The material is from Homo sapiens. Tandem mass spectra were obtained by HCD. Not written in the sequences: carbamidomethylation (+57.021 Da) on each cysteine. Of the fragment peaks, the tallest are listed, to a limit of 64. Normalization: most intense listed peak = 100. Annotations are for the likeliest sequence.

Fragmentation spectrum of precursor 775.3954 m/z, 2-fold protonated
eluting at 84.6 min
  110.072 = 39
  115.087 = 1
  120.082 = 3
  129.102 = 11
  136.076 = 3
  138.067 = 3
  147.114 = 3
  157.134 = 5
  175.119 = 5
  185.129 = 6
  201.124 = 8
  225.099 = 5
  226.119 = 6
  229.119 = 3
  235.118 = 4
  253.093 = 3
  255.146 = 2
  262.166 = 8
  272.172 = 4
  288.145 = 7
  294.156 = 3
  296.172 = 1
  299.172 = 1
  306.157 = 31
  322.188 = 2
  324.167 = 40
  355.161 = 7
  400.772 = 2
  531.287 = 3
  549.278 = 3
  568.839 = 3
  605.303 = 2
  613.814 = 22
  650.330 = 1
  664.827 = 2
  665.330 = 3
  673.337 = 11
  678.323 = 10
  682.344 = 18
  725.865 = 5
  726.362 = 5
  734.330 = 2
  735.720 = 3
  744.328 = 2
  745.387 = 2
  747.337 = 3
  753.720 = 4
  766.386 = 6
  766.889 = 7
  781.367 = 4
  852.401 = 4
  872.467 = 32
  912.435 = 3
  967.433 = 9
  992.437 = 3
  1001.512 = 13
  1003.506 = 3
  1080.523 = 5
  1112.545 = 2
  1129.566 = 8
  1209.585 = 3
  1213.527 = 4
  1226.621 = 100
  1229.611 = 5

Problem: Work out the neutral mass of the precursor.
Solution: Computed: 1548.776 Da. Method: (m/z − 1.00728) × 2.

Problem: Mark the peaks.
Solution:
ion	m/z
y1	175.119
y2	272.172
y5	531.287
y8	872.467
y9	1001.512
y10	1129.566
y11	1226.621
y11^2+	613.814
y12^2+	682.344
y13^2+	725.865
b3	324.167
b5	549.278
b6	678.323
y2-NH3	255.146
y10-NH3	1112.545
y11-NH3	1209.585
y11-NH3^2+	605.303
y12-H2O^2+	673.337
b3-H2O	306.157
a3	296.172
a6	650.330
precursor-H2O^2+	766.386
internal-SH	225.099
internal-PQ	226.119
internal-HP	235.118
internal-PQE	355.161
imm(H)	110.072
y13^2+ iso1	726.362
precursor-H2O^2+ iso1	766.889

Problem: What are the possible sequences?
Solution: VSHPQEPMLTASPR (confidence 0.99)

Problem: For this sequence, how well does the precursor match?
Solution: Using the theoretical m/z of 775.3932, one obtains an error of +2.8 ppm.

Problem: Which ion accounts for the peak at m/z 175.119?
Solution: m/z 175.119, ion y1, the last residue (R), charge 1+.